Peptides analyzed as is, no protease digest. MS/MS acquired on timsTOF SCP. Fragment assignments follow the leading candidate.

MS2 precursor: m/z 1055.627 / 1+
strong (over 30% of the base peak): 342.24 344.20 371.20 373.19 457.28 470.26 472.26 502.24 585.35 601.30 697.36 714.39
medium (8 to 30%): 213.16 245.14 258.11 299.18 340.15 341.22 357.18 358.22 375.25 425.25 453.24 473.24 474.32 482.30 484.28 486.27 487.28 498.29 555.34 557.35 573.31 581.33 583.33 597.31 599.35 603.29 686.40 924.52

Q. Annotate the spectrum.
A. 213.16 [b2], 342.24 [y3], 344.20 [b3], 358.22 [internal-LML], 371.20 [internal-LQE], 373.19 [internal-MLQ], 457.28 [b4], 486.27 [internal-LMLQ], 502.24 [internal-MLQE], 557.35 [a5], 581.33 [y5-18], 585.35 [b5], 599.35 [y5], 686.40 [a6], 697.36 [b6-17], 714.39 [b6], 924.52 [b8]

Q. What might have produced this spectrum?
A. VLMLQEPLL
Certainty: very high

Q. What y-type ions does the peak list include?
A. y3 and y5.